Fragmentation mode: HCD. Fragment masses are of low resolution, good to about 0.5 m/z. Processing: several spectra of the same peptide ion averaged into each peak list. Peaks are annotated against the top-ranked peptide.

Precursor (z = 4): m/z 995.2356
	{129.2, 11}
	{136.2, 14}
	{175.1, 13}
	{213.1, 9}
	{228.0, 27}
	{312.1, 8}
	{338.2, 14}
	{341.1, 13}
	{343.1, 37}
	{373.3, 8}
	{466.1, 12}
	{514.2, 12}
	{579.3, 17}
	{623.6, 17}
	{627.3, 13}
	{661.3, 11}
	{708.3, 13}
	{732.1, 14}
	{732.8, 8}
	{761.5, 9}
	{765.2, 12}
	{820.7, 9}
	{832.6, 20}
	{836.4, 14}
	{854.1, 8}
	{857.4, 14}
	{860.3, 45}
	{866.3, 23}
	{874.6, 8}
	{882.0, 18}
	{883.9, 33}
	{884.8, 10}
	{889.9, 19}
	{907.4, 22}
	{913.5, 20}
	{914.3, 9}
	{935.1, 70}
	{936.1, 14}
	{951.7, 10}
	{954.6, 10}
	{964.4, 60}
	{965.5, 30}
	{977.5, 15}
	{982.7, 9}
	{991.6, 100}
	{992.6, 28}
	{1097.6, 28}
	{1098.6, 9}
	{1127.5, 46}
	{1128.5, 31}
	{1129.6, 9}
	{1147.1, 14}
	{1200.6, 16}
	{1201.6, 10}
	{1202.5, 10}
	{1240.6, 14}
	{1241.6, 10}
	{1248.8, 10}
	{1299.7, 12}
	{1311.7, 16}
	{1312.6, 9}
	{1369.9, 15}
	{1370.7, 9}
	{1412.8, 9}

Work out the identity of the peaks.
136.2 imm(Y) | 175.1 y1+ | 228.0 b2+ | 338.2 y2+ | 343.1 b3+ | 466.1 y3+ | 579.3 y4+ | 708.3 y5+ | 761.5 b13++ | 836.4 y6+ | 857.4 b8-NH3+ | 866.3 b23+++ | 907.4 y7+ | 935.1 b16++ | 964.4 y8+ | 965.5 y8+ M+1 | 991.6 b17++ | 1097.6 b19++ | 1127.5 y9+ | 1128.5 y9+ M+1 | 1240.6 y10+ | 1241.6 y10+ M+1 | 1311.7 y11+ | 1312.6 y11+ M+1 | 1369.9 b25++

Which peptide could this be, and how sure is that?
ARDPPVHTFPHHEFAEIPDVSDTAALYGAQELQYR (99%)

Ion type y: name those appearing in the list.
y1, y2, y3, y4, y5, y6, y7, y8, y9, y10 and y11.

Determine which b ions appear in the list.
b2, b3, b13, b16, b17, b19, b23 and b25.

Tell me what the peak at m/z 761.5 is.
m/z 761.5 = b13++; the first 13 residues (ARDPPVHTFPHHE), charge 2+.

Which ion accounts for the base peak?
That peak, m/z 991.6, is b17++: the first 17 residues (ARDPPVHTFPHHEFAEI), charge 2+.